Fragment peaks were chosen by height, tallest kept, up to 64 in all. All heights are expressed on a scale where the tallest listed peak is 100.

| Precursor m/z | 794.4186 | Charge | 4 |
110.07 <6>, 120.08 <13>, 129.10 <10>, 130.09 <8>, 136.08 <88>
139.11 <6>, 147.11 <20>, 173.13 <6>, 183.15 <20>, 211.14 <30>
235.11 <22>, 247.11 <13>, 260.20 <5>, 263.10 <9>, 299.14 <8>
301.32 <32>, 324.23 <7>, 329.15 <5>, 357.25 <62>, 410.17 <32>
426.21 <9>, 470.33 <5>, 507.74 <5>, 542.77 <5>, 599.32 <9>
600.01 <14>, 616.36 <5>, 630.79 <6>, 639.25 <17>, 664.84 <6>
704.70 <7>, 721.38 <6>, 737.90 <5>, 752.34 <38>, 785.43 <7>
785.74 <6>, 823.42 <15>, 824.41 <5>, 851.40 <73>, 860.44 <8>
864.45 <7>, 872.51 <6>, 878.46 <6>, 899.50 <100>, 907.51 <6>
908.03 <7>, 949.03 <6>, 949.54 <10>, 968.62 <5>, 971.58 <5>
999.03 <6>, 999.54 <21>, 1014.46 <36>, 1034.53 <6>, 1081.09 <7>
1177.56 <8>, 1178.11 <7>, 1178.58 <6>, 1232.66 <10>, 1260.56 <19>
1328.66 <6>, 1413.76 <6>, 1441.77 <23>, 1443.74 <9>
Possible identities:
1. HGWEELVYYTVPLIQEMESRIMIPLK (0.90)
Chemical formula: C147H228N34O40S2
Intensity explained: 63%
Bond coverage: 11 of 25
Observed mass: 3173.645 Da
Stretches of unproven order: H1-E5, Y9-T10, P12-I14, Q15-M22
Fragment annotation:
mz,ion
110.07,imm H
129.10,y(1)-H2O+
130.09,y(1)-NH3+
136.08,imm Y
147.11,y(1)+
183.15,internal PL-CO
211.14,internal PL
260.20,y(2)+
324.23,internal PLI
357.25,y(3)+
426.21,b(7)++
470.33,y(4)+
507.74,b(8)++
600.01,y(15)+++
630.79,b(10)-H2O++
639.25,b(5)+
737.90,y(12)++
752.34,b(6)+
785.43,y(13)-H2O++
851.40,b(7)+
899.50,y(15)++
949.03,y(16)++
949.54,y(16)++ M+1
1014.46,b(8)+
1081.09,y(18)++
1260.56,b(10)-H2O+

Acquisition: Material from Mus musculus was analysed. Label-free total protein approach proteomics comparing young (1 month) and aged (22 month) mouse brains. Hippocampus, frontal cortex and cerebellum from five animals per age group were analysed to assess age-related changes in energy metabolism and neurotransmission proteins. Experimental condition: strain: C57BL/10J; extract: SDS lysate, MED FASP LysC and trypsin digest. Digestion enzyme: trypsin. Spectra were recorded on Q Exactive HF using HCD fragmentation.